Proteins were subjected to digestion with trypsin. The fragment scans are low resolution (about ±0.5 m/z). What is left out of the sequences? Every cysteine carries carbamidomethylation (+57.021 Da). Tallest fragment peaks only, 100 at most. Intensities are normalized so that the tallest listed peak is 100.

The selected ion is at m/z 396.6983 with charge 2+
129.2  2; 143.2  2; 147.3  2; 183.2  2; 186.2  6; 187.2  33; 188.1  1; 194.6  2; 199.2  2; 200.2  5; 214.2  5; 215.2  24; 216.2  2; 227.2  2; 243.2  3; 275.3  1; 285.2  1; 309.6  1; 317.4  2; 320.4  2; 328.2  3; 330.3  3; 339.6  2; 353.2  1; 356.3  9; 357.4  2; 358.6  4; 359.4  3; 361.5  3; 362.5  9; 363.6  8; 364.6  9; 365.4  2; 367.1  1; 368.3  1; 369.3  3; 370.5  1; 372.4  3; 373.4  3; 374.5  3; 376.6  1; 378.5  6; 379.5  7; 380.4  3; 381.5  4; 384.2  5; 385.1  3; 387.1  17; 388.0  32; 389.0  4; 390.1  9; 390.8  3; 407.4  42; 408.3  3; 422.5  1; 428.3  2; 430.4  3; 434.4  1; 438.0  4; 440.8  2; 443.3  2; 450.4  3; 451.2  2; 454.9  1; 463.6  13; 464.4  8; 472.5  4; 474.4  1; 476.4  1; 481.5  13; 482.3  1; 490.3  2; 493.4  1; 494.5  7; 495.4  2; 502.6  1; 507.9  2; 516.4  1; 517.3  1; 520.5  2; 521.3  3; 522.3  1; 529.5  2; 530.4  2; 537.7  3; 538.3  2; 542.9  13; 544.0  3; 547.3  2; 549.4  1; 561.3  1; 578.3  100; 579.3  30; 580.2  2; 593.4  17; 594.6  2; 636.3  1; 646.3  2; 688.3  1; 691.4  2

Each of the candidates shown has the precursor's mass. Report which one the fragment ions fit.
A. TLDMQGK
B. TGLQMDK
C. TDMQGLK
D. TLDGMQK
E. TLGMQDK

TLDGMQK, choice D.

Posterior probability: 95%
Fragment annotation: 578.3: y5+, 691.4: y6+, 215.2: b2+, 330.3: b3+, 387.1: b4+, 369.3: b4-H2O+, 187.2: a2+, 388.0: precursor-H2O++, 579.3: y5+ 13C